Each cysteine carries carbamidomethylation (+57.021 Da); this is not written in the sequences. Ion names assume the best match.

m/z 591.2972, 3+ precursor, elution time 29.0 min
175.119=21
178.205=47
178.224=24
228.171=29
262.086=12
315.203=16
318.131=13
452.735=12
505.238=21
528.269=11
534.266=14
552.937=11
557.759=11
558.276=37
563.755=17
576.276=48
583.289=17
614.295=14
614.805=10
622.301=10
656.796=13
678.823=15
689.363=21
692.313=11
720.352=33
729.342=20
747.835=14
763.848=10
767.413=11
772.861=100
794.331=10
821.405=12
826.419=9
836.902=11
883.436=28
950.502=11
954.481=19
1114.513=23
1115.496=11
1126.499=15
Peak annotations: 175.119 [y1]; 505.238 [y5]; 576.276 [y6]; 689.363 [y7]; 826.419 [y8]; 883.436 [y9]; 954.481 [y10]; 1114.513 [y11]; 557.759 [y11++]; 614.295 [y12++]; 678.823 [y13++]; 729.342 [y14++]; 772.861 [y15++]; 836.902 [y16++]; 558.276 [y16+++]; 228.171 [b2]; 315.203 [b3]; 720.352 [y14-H2O++]; 763.848 [y15-H2O++]; 528.269 [b5-NH3]; 318.131 [int STE]
First choice: VKSTELCAGHLAGGTDR
Confidence: 99%
Modifications: only the fixed ones | Molecular formula: C72H122N24O26S | Calculated mass: 1770.8683 Da | Matched intensity: 65% | Bonds covered: 13 of 16 | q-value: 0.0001 | Source protein: Apolipoprotein(a) (LPA, P14417) | Location: 1349-1365 | Species: Macaca mulatta | Observed mass: 1770.870 Da

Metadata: Species of origin: Macaca mulatta. The sample: material: depleted plasma; health: cortical injury of primary motor cortex; time: 14 days after injury (before second infusion). Proteins were subjected to digestion with trypsin. The spectra come from Orbitrap Fusion Lumos, and fragmentation was by HCD.